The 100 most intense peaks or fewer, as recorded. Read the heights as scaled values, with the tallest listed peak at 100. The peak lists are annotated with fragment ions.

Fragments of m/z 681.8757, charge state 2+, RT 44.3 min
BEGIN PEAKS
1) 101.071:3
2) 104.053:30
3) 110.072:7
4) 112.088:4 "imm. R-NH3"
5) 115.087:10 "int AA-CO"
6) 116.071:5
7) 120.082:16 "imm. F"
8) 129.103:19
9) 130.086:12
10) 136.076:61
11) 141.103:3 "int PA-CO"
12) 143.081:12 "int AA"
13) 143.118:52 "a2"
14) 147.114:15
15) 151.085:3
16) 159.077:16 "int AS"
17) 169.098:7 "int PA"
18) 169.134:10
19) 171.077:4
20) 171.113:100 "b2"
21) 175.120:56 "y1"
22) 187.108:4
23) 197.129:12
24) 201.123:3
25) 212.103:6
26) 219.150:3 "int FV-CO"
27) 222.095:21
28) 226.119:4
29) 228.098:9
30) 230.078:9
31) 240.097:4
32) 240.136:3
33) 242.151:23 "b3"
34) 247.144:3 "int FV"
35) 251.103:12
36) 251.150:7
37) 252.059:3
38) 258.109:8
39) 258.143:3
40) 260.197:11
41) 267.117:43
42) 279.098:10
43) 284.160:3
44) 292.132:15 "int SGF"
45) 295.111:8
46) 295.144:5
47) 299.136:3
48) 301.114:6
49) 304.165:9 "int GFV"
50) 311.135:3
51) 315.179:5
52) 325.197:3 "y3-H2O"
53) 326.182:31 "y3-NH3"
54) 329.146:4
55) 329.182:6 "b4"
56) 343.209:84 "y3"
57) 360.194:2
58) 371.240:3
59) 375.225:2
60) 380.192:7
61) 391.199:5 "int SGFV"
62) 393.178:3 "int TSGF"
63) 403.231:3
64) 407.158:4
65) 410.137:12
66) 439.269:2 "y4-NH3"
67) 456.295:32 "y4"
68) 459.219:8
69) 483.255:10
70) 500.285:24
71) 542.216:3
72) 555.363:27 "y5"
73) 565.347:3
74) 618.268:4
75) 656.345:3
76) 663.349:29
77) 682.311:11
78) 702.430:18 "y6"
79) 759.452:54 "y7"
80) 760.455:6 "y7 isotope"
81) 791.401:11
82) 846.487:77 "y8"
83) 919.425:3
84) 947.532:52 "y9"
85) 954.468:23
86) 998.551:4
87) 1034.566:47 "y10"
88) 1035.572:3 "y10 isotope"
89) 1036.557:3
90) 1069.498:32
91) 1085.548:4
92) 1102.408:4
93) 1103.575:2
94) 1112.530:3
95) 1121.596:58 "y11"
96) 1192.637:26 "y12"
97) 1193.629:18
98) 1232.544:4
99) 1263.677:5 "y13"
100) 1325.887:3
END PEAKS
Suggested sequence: VAASSTSGFVIPAR (confidence 0.99)
Modified residues: none; Chemical formula: C60H99N17O19; Precursor error: +4.8 ppm; Cleavages seen: 12 of 13

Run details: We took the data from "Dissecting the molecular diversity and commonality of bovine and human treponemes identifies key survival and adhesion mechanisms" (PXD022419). Recorded for this sample: organism: Treponema sp. T19; material: cell pellet. The peptides come from proteins digested with trypsin. Measurements were performed with Q Exactive as the instrument.